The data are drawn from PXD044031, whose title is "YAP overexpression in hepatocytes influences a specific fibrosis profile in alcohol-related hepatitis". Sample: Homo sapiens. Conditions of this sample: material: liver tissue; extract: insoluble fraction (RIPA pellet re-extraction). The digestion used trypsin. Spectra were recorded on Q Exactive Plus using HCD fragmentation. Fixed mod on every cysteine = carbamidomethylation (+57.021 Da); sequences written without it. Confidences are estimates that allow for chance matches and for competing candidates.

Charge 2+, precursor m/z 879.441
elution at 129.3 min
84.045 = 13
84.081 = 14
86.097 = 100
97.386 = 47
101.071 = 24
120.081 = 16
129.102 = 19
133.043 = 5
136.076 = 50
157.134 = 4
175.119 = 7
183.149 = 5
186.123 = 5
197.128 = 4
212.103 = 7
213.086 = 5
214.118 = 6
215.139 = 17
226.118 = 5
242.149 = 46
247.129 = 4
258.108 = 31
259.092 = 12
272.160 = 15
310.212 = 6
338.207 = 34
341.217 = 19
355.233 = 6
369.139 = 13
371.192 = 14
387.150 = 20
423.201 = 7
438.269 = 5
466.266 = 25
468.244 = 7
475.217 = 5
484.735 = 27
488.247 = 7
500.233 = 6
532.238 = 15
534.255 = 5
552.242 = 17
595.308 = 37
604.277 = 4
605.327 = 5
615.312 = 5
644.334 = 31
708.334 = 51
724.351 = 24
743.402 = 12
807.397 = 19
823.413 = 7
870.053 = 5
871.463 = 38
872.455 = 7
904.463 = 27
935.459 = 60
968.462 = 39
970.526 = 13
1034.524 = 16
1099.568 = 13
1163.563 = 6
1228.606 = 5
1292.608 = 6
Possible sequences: {"[Gln->pyro-Glu]-QLLQEEVGAVGVETM[Oxidation]R": "99%"}
PTMs: cyclisation to pyroglutamate on the N-terminus and oxidation on M15
Molecular formula: C74H124N20O27S
Share of listed intensity explained: 57%
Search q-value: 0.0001
Protein: Probable D-lactate dehydrogenase, mitochondrial (LDHD, Q86WU2)
Protein positions: 474-489
Taxon: Homo sapiens
Order taken from the database: Q1-L3, G8-A9, G11-V12, T14-M15
Marked peaks:
84.045,a1
86.097,imm L/I
101.071,imm Q
175.119,y1
197.128,a2
310.212,a3
338.207,b3
355.233,int. LLQ
369.139,int. QEE-H2O
371.192,int. LQE
387.150,int. QEE
423.201,y3
438.269,a4
466.266,b4
488.247,y4-CH4SO
500.233,int. LQEE
552.242,y4
595.308,b5
644.334,y6-CH4SO
708.334,y6
724.351,b6
743.402,y7-CH4SO
807.397,y7
823.413,b7
871.463,y9-CH4SO
935.459,y9
970.526,y10-CH4SO
1034.524,y10
1099.568,y11-CH4SO
1163.563,y11
1228.606,y12-CH4SO
1292.608,y12